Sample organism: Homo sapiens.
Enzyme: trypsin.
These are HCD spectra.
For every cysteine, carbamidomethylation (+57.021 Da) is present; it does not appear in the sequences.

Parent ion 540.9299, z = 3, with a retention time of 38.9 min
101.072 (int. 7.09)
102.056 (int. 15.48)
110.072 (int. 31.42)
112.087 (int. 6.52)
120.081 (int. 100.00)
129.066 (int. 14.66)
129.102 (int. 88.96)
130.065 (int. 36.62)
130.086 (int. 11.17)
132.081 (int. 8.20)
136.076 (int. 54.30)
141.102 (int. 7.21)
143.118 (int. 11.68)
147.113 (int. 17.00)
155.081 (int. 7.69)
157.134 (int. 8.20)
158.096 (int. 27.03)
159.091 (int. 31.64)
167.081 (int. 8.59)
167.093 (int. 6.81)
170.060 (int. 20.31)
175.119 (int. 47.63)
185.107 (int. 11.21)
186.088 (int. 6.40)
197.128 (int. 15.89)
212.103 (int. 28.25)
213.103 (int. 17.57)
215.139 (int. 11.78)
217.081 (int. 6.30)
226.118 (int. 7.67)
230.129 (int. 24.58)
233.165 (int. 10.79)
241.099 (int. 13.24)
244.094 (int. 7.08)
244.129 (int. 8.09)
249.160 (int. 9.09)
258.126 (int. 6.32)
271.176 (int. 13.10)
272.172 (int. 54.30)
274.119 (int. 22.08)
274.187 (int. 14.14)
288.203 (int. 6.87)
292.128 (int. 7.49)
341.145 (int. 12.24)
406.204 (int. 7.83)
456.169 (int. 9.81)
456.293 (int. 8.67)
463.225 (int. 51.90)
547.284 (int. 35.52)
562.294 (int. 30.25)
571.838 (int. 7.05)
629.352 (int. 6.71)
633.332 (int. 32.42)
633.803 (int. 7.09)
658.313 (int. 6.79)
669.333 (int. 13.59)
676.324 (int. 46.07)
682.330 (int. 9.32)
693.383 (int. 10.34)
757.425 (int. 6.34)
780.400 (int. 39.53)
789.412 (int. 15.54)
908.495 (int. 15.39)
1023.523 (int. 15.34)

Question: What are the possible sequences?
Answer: WAPNEN[+0.9840]KFAVGSGSR, 0.85; alternatively WAPN[+0.9840]ENKFAVGSGSR, 0.10

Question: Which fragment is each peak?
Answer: 102.056: imm(E), 112.087: imm(R-NH3), 120.081: imm(F), 159.091: imm(W), 175.119: y1, 226.118: VGS-H2O internal, 230.129: a2, 244.129: VGS internal, 258.126: b2, 341.145: PNE internal, 406.204: y4, 456.169: PNEN[+0.9840] internal, 463.225: y5, 562.294: y6, 633.332: y7, 633.803: y12++, 682.330: y13++, 780.400: y8, 908.495: y9, 1023.523: y10

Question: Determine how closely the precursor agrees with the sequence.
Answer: m/z calculated: 540.9303. Resulting error: -0.8 ppm.